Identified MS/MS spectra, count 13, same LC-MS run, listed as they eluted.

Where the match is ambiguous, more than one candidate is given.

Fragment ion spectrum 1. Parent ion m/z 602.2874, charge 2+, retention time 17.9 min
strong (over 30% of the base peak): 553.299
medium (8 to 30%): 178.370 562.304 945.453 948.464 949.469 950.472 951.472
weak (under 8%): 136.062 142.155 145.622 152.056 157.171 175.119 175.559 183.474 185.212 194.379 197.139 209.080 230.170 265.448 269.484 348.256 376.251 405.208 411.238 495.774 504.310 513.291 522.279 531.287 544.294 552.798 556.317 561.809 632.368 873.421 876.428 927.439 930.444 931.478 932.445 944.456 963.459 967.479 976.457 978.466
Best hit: (+304.21)-AQQS(+79.97)TER, probability 90%
Annotation:
175.119  y1
348.256  a1
376.251  b1
405.208  y3
504.310  b2
553.299  prec-H3PO4++
632.368  b3
931.478  b6-H3PO4

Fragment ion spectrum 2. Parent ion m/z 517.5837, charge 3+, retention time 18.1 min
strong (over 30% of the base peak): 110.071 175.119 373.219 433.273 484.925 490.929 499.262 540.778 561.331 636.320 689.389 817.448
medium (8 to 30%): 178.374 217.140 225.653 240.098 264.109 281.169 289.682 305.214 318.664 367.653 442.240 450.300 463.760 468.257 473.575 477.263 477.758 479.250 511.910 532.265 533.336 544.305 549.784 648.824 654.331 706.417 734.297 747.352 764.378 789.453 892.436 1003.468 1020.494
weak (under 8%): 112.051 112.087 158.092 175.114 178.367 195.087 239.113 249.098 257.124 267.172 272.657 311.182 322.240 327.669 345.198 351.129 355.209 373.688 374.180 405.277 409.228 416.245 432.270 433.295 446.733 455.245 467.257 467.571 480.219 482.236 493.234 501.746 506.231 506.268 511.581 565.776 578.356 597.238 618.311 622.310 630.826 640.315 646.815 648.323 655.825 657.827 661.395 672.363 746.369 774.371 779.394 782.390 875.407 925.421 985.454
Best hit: (+304.21)-QQQQHGS(+79.97)PTR, probability 99%
Annotation:
110.071  H immonium
112.087  R-NH3 immonium
158.092  y1-NH3
175.119  y1
195.087  HG internal
257.124  QQ internal
305.214  whole tag
318.664  y6-H3PO4++
355.209  y3-H2O
367.653  y6++
373.219  y3
405.277  a1
433.273  b1
442.240  y4-H3PO4
477.758  b5++
484.925  prec-H3PO4+++
499.262  y5-H3PO4
506.268  b6++
511.581  prec-H2O+++
511.910  prec-NH3+++
533.336  a2
540.778  b7-H3PO4++
544.305  b2-NH3
561.331  b2
597.238  y5
636.320  y6-H3PO4
661.395  a3
672.363  b3-NH3
689.389  b3
734.297  y6
764.378  y7-H3PO4
789.453  a4
817.448  b4
892.436  y8-H3PO4
1020.494  y9-H3PO4

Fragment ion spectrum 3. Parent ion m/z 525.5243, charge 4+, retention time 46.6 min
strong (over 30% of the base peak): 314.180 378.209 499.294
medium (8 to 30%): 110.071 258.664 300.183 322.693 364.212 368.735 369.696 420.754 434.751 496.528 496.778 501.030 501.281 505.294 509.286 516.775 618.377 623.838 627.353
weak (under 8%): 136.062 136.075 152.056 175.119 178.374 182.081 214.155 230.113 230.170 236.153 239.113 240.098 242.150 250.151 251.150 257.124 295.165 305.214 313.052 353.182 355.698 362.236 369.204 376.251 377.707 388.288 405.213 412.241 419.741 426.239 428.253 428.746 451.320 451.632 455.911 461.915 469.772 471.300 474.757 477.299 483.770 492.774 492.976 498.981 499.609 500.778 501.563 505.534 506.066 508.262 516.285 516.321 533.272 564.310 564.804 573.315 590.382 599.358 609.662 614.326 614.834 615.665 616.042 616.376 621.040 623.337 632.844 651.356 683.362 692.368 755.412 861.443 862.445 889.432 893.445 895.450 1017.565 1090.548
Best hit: (+304.21)-AEIHTQPS(+79.97)DK(+304.21)ER, probability 98%
Annotation:
110.071  H immonium
175.119  y1
305.214  whole tag
368.735  y3++
376.251  b1
419.741  b5-H2O++
428.746  b5++
477.299  a2
483.770  b6-H2O++
492.774  b6++
501.030  prec-H3PO4++++
501.281  prec-H3PO4++++ isotope
505.294  b2
509.286  y6-H3PO4++
573.315  y7-H3PO4++
590.382  a3
618.377  b3
623.838  y8-H3PO4++
692.368  y9-H3PO4++
1017.565  y6-H3PO4

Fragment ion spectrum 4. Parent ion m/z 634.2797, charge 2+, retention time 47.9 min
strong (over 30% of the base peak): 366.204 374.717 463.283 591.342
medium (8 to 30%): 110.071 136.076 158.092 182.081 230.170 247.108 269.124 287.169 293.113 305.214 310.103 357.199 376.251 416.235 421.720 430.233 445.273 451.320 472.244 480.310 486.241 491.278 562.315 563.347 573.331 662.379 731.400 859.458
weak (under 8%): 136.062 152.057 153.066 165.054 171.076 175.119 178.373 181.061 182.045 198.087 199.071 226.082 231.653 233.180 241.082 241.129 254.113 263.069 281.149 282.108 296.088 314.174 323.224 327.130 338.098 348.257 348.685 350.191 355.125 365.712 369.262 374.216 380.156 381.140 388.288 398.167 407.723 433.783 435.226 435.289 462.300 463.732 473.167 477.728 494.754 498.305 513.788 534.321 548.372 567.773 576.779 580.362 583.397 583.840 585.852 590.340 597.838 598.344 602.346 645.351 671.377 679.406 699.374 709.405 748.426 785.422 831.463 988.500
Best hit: (+304.21)-ASQAS(+79.97)QEY, probability 99%
Annotation:
136.076  Y immonium
182.081  y1
293.113  y2-H2O
305.214  whole tag
348.257  a1
376.251  b1
435.289  a2
445.273  b2-H2O
463.283  b2
563.347  a3
573.331  b3-H2O
591.342  b3
645.351  b4-NH3
662.379  b4
731.400  b5-H3PO4
859.458  b6-H3PO4
988.500  b7-H3PO4

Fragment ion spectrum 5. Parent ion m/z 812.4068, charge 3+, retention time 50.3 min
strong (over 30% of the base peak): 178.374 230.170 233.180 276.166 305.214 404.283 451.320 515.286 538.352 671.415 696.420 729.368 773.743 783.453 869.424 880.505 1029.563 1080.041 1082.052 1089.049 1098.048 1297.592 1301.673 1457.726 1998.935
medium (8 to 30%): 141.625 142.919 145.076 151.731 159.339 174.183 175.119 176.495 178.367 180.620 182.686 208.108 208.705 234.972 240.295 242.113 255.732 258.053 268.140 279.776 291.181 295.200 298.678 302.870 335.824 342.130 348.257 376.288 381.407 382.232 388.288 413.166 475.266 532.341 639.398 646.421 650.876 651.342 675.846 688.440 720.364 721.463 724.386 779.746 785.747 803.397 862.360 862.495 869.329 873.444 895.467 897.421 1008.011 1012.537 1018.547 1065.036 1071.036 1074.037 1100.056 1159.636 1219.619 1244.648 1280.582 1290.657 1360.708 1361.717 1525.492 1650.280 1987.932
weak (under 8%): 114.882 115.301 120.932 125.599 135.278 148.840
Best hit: (+304.21)-VQRPEDASGGSS(+79.97)PSGTSK(+304.21), probability 95%
Annotation:
242.113  PSG internal
305.214  whole tag
342.130  PED internal
376.288  a1
404.283  b1
413.166  PEDA internal
451.320  y1
475.266  y7-H3PO4++
515.286  b6++
532.341  b2
538.352  y2
639.398  y3
651.342  b10++
671.415  b3-NH3
688.440  b3
696.420  y4
729.368  b12-H3PO4++
779.746  prec-H3PO4+++
783.453  y5
862.495  y6-H2O
880.505  y6
1012.537  b6-NH3
1029.563  b6
1244.648  b9
1301.673  b10
1457.726  b12-H3PO4

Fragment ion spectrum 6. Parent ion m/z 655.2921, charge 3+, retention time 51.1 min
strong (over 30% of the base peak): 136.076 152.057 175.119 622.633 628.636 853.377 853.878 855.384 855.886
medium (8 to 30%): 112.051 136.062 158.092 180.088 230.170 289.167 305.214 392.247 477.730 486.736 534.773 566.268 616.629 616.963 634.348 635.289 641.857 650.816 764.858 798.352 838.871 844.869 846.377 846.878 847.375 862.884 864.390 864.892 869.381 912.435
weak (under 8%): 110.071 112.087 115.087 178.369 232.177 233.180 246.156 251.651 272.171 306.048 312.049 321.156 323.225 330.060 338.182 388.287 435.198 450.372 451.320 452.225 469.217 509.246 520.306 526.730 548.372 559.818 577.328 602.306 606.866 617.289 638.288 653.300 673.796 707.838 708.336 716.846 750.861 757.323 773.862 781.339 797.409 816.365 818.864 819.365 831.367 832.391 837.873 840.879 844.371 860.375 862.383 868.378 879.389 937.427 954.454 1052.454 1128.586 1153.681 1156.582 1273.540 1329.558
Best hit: (+304.21)-SQGGYDRYS(+79.97)GGNYR, probability 99%
Annotation:
112.087  R-NH3 immonium
136.076  Y immonium
158.092  y1-NH3
175.119  y1
305.214  whole tag
321.156  y2-NH3
338.182  y2
392.247  b1
435.198  y3-NH3
452.225  y3
477.730  y8-H3PO4++
509.246  y4
520.306  b2
534.773  b7++
566.268  y5
577.328  b3
622.633  prec-H3PO4+++
634.348  b4
635.289  y6-H3PO4
650.816  b9-H3PO4++
673.796  y12-H3PO4++
707.838  b11-H3PO4++
708.336  b11-H3PO4++ isotope
764.858  b12-H3PO4++
797.409  b5
798.352  y7-H3PO4
912.435  b6
954.454  y8-H3PO4

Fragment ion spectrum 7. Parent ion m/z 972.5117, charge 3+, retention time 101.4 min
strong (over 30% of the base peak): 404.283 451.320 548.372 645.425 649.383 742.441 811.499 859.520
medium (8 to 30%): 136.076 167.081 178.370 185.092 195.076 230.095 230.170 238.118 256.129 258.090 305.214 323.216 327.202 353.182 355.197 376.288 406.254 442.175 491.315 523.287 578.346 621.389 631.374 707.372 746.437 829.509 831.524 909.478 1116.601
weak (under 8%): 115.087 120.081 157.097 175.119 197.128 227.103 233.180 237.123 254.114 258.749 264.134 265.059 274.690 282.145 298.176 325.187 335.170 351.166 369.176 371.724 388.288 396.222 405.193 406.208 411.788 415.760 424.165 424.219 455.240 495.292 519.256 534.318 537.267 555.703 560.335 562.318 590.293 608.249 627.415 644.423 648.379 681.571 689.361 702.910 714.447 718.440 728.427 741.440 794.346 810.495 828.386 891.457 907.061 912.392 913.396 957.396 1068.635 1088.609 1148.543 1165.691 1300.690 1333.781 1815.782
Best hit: (+304.21)-VSSAPIPC(+57.02)PSPSPAPSAVPS(+79.97)PPK(+304.21), probability 99%
Annotation:
157.097  PS-CO internal
167.081  PS-H2O internal
185.092  PS internal
197.128  VP internal
230.095  PC(+57.02)-CO internal
238.118  SAP-H2O internal
256.129  SAP internal
258.090  PC(+57.02) internal
264.134  PSP-H2O internal
265.059  PS(+79.97) internal
274.690  y2++
282.145  PSP internal
305.214  whole tag
323.216  y3++
353.182  PSPA internal
355.197  PSAV internal
369.176  PSPS internal
376.288  a1
404.283  b1
406.254  y5-H3PO4++
424.219  PAPSA internal
442.175  PC(+57.02)PS internal
451.320  y1
455.240  y5++
491.315  b2
523.287  PAPSAV internal
537.267  PSPSPA internal
548.372  y2
560.335  b3-H2O
578.346  b3
621.389  a4
627.415  y3-H2O
631.374  b4-H2O
645.425  y3
649.383  b4
707.372  y11-H2O++
714.447  y4-H3PO4
718.440  a5
728.427  b5-H2O
746.437  b5
811.499  y5-H3PO4
831.524  a6
859.520  b6
909.478  y5
1068.635  y8-H3PO4
1088.609  a8
1116.601  b8
1165.691  y9-H3PO4
1300.690  b10
1333.781  y11-H3PO4

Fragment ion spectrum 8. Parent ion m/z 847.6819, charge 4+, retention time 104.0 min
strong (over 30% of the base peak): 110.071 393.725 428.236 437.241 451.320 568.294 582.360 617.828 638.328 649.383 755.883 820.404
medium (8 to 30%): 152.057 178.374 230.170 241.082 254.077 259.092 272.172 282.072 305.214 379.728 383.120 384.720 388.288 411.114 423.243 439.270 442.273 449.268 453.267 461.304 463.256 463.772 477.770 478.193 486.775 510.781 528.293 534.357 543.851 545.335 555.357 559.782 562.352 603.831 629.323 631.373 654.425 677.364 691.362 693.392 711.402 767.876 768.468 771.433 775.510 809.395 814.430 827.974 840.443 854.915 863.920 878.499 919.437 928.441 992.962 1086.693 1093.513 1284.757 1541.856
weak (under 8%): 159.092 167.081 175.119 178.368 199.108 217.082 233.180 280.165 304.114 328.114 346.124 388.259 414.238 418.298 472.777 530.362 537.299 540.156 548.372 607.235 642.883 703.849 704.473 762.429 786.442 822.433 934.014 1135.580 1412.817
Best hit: (+304.21)-SGISHSVTSDMQTIEQES(+79.97)PTLAK(+304.21)PR, probability 99%
Annotation:
110.071  H immonium
175.119  y1
272.172  y2
304.114  TSD internal
305.214  whole tag
384.720  b5-H2O++
388.259  y4++
393.725  b5++
428.236  b6-H2O++
437.241  b6++
449.268  b2
477.770  b7-H2O++
486.775  b7++
528.293  b8-H2O++
534.357  a3
537.299  b8++
543.851  y7++
562.352  b3
629.323  b10-H2O++
631.373  b4-H2O
638.328  b10++
642.883  y9-H3PO4++
649.383  b4
703.849  b11++
704.473  y3
767.876  b12++
771.433  y11-H3PO4++
775.510  y4
786.442  b5
809.395  b13-H2O++
827.974  y12-H3PO4++
878.499  y13-H3PO4++
1086.693  y7
1284.757  y9-H3PO4
1412.817  y10-H3PO4
1541.856  y11-H3PO4

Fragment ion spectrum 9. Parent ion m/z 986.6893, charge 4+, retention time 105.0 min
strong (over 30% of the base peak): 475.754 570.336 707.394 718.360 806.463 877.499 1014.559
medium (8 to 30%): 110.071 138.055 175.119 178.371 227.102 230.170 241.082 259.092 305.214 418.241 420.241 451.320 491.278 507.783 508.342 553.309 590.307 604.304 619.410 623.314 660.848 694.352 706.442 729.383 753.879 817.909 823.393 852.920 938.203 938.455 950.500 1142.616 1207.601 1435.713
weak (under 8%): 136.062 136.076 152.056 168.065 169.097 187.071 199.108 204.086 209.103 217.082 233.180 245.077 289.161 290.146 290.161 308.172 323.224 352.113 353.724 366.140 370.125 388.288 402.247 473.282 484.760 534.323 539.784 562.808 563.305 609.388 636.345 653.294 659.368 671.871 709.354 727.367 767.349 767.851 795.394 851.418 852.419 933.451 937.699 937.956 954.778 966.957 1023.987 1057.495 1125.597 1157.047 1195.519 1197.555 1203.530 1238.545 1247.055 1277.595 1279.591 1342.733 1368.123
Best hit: (+304.21)-RGTFS(+79.97)DQELDAQS(+79.97)LDDEDDSLQHAVHPALNR, probability 85%; else (+304.21)-RGT(+79.97)FSDQELDAQS(+79.97)LDDEDDSLQHAVHPALNR, probability 15%
The doubt is over which residue is modified.
Annotation (best match):
110.071  H immonium
169.097  PA internal
175.119  y1
187.071  DA internal
209.103  HA internal
217.082  DE-CO internal
245.077  DE internal
289.161  y2
305.214  whole tag
308.172  HAV internal
402.247  y3
418.241  b5-H3PO4++
473.282  y4
475.754  b6-H3PO4++
507.783  y9++
539.784  b7-H3PO4++
553.309  y5-NH3
570.336  y5
604.304  b8-H3PO4++
653.294  b8++
660.848  b9-H3PO4++
671.871  y12++
707.394  y6
718.360  b10-H3PO4++
729.383  y13++
753.879  b11-H3PO4++
767.349  b10++
767.851  b10++ isotope
806.463  y7
817.909  b12-H3PO4++
851.418  y15++
877.499  y8
933.451  b5
950.500  b6-H3PO4
1014.559  y9
1057.495  y19-H3PO4++
1125.597  y10-NH3
1142.616  y10
1157.047  y21-H3PO4++
1207.601  b8-H3PO4
1342.733  y12
1435.713  b10-H3PO4

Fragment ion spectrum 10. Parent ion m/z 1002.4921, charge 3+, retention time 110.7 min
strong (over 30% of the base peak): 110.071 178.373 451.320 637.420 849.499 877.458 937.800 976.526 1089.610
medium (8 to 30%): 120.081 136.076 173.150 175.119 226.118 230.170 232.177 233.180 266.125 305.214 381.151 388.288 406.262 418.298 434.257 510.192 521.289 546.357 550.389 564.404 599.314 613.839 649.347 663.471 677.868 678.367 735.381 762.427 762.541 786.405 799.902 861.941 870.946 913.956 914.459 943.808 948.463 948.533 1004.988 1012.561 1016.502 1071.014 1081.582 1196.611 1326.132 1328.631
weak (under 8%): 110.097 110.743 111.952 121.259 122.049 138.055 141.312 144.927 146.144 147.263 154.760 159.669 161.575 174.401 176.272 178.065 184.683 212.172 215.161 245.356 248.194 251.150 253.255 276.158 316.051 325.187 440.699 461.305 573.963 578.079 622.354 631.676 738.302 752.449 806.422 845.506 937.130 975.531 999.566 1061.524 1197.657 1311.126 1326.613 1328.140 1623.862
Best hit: (+304.21)-ESQIDVLHQDELDS(+79.97)YPDSVK(+304.21), probability 99%
Annotation:
110.071  H immonium
136.076  Y immonium
251.150  LH internal
266.125  HQ internal
305.214  whole tag
381.151  HQD internal
406.262  a1
434.257  b1
451.320  y1
510.192  HQDE internal
521.289  b2
550.389  y2
613.839  b8++
637.420  y3
649.347  b3
677.868  b9++
678.367  b9++ isotope
735.381  b10++
752.449  y4
762.427  b4
799.902  b11++
849.499  y5
877.458  b5
913.956  b13++
914.459  b13++ isotope
948.463  b14-H3PO4++
948.533  a6
976.526  b6
1012.561  y6
1081.582  y7-H3PO4
1089.610  b7
1196.611  y8-H3PO4

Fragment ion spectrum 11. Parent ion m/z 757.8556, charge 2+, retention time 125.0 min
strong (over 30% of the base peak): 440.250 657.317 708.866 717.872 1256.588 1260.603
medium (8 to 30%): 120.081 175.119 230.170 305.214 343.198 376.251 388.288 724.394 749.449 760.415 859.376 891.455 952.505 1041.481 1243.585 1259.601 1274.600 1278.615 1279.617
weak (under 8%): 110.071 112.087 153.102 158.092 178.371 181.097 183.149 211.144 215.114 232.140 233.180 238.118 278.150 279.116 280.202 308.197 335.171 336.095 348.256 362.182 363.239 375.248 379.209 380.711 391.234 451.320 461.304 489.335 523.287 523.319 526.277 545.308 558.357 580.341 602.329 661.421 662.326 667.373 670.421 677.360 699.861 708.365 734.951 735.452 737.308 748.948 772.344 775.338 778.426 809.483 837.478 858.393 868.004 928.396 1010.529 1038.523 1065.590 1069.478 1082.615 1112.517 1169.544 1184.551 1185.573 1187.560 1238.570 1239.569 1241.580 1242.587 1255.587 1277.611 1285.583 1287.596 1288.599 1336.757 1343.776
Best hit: (+304.21)-AIS(+79.97)SDMFFGR, probability 99%
Annotation:
112.087  R-NH3 immonium
120.081  F immonium
158.092  y1-NH3
175.119  y1
215.114  y2-NH3
232.140  y2
305.214  whole tag
348.256  a1
362.182  y3-NH3
376.251  b1
379.209  y3
489.335  b2
526.277  y4
558.357  b3-H3PO4
657.317  y5
708.866  prec-H3PO4++
760.415  b5-H3PO4
772.344  y6
858.393  b5
859.376  y7
891.455  b6-H3PO4
928.396  y8-H3PO4
1038.523  b7-H3PO4
1041.481  y9-H3PO4

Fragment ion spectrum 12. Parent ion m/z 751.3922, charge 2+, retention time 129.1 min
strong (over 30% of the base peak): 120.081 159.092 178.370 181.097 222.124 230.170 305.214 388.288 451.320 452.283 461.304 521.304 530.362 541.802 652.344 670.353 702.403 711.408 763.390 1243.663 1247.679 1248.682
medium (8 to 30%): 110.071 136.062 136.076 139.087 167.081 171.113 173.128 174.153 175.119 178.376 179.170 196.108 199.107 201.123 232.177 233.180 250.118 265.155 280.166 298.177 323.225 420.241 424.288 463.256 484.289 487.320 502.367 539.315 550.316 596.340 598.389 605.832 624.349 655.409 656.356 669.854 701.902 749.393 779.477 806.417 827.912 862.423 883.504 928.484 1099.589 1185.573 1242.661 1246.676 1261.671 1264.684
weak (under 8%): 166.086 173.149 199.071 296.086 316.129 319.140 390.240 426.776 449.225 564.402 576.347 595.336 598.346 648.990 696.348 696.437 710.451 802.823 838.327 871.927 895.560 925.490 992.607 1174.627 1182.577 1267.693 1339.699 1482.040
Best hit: (+304.21)-FS(+79.97)MPGFK(+304.21), probability 99%
Annotation:
120.081  F immonium
305.214  whole tag
424.288  a1
451.320  y1
452.283  b1
521.304  b2-H3PO4
598.389  y2
652.344  b3-H3PO4
655.409  y3
702.403  prec-H3PO4++
749.393  b4-H3PO4
806.417  b5-H3PO4
883.504  y5

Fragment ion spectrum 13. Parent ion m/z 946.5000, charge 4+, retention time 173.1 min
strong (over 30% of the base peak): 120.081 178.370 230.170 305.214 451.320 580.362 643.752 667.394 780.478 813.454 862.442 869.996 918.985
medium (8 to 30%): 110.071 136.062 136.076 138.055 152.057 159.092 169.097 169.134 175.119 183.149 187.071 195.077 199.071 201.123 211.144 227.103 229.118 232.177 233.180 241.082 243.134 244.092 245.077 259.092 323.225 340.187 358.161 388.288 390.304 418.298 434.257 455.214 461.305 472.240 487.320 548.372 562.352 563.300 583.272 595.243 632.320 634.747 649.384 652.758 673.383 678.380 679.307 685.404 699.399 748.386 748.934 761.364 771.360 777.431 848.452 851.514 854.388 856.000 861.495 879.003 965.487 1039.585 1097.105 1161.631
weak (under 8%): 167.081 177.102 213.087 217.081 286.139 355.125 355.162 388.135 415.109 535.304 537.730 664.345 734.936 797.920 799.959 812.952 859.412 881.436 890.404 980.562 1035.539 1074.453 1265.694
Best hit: (+304.21)-LS(+79.97)ADYEK(+304.21)VELPLEDQVGDLEALSEK(+304.21), probability 99%
Annotation:
136.076  Y immonium
183.149  LP-CO internal
187.071  AD internal
199.071  SE-H2O internal
201.123  LS internal
211.144  LP internal
217.081  SE internal
229.118  VE internal
243.134  EL internal
244.092  DQ internal
245.077  ED internal
286.139  GDL internal
305.214  whole tag
340.187  ELP internal
358.161  LED internal
390.304  a1
418.298  b1
451.320  y1
455.214  PLED internal
487.320  b2-H3PO4
562.352  y2-H2O
580.362  y2
583.272  PLEDQ internal
649.384  y3-H2O
667.394  y3
673.383  b4-H3PO4
699.399  b7-H3PO4++
748.386  b7++
748.934  b8-H3PO4++
771.360  b4
780.478  y4
797.920  b8++
813.454  b9-H3PO4++
851.514  y5
862.442  b9++
869.996  b10-H3PO4++
918.985  b10++
965.487  b6-H3PO4
980.562  y6
1039.585  b13-H3PO4++
1097.105  b14-H3PO4++
1265.694  y9

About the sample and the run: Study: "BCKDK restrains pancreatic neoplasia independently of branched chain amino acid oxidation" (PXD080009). Species: Mus musculus. Pancreas ground under liquid nitrogen, lysed with SDC, S-trap tryptic digestion, TMTpro 16-plex labelling, Fe-NTA phosphopeptide enrichment, nanoLC Orbitrap Fusion Lumos with FAIMS, DDA hrMS2. Recorded for this sample: material: pancreas tissue; extract: phosphopeptide enrichment (Fe-NTA). Proteins were cut into peptides with trypsin. The instrument was Orbitrap Fusion Lumos, and the fragmentation method was HCD.